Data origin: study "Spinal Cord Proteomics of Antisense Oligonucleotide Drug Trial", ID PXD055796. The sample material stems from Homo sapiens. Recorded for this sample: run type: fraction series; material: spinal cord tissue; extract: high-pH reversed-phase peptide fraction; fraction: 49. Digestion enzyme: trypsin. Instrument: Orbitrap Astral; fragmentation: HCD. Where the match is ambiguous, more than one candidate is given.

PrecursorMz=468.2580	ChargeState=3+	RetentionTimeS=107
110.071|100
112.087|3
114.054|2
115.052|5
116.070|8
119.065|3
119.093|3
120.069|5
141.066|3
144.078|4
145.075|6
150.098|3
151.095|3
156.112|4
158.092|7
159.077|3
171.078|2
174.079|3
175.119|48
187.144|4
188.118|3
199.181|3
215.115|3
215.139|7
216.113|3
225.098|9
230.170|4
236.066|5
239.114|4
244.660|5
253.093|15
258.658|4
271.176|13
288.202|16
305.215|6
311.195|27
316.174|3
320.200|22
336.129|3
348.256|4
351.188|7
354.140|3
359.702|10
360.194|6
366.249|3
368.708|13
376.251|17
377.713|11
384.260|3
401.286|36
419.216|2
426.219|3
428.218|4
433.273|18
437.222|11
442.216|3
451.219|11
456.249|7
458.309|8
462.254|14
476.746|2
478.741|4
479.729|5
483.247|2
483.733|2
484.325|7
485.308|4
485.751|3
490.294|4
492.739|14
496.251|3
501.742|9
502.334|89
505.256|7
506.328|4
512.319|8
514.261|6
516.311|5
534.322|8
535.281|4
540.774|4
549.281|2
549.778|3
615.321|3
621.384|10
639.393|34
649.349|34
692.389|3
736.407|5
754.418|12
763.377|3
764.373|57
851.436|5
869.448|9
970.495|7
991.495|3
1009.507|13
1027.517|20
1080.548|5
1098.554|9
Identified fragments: 175.119 y1+ +R; 288.202 y2+ +I; 401.286 y3+ +L; 502.334 y4+ +T; 639.393 y5+ +H; 320.200 y5++; 754.418 y6+ +D; 377.713 y6++; 869.448 y7+ +D; 970.495 y8+ +T; 485.751 y8++; 1027.517 y9+ +G; 514.261 y9++; 376.251 b1+ +(tmtpro)-A; 433.273 b2+ +G; 534.322 b3+ +T; 649.349 b4+ +D; 764.373 b5+ +D; 451.219 b6++ +H; 501.742 b7++ +T; 158.092 y1-NH3+; 271.176 y2-NH3+; 384.260 y3-NH3+; 484.325 y4-H2O+; 485.308 y4-NH3+; 621.384 y5-H2O+; 311.195 y5-H2O++; 736.407 y6-H2O+; 368.708 y6-H2O++; 851.436 y7-H2O+; 426.219 y7-H2O++; 476.746 y8-H2O++; 1009.507 y9-H2O+; 505.256 y9-H2O++; 516.311 b3-H2O+; 442.216 b6-H2O++; 492.739 b7-H2O++; 549.281 b8-H2O++; 348.256 a1+; 506.328 a3+; 462.254 precursor-H2O+++; 141.066 internal GT-H2O; 159.077 internal GT; 187.144 internal TL-CO; 215.139 internal TL; 225.098 internal DH-CO; 239.114 internal HT; 253.093 internal DH; 336.129 internal DHT-H2O; 354.140 internal DHT; 110.071 H immonium; 112.087 R-NH3 immonium; 305.215 cleaved tag; 549.778 b8-H2O++ iso1
Rank 1: (tmtpro)-AGTDDHTLIR (confident, 99%)
Modified residues: a TMTpro tag on the N-terminus
Calculated monoisotopic mass: 1401.7537 Da
Backbone bonds with an ion: 9 of 9
Source protein: Annexin A5 (ANXA5, P08758)
Position in protein: 262-271
Protein's organism: Homo sapiens
Measured neutral mass: 1401.752 Da
Stretches of unproven order: none